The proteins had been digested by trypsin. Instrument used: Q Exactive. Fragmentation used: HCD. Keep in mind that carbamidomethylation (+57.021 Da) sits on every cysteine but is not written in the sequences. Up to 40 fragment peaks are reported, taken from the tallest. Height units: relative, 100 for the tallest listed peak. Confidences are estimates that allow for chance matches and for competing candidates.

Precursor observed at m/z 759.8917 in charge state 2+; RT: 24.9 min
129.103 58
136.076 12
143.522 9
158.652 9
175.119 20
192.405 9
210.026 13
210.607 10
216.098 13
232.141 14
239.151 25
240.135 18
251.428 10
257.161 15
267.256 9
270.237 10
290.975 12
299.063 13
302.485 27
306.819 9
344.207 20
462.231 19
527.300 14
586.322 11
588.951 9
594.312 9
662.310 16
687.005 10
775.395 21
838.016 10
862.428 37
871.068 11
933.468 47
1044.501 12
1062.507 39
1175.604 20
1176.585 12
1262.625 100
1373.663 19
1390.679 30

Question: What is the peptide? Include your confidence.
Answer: KQSLEASLAETEGR [99%]

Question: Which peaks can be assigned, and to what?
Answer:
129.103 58 ?
136.076 12 ?
143.522 9 ?
158.652 9 ?
175.119 20 y1
192.405 9 ?
210.026 13 ?
210.607 10 ?
216.098 13 int(QS)
232.141 14 y2
239.151 25 b2-H2O
240.135 18 b2-NH3
251.428 10 ?
257.161 15 b2
267.256 9 ?
270.237 10 ?
290.975 12 ?
299.063 13 ?
302.485 27 ?
306.819 9 ?
344.207 20 ?
462.231 19 y4
527.300 14 ?
586.322 11 b5
588.951 9 ?
594.312 9 ?
662.310 16 y6
687.005 10 ?
775.395 21 y7
838.016 10 ?
862.428 37 y8
871.068 11 ?
933.468 47 y9
1044.501 12 y10-H2O
1062.507 39 y10
1175.604 20 ?
1176.585 12 ?
1262.625 100 y12
1373.663 19 y13-NH3
1390.679 30 y13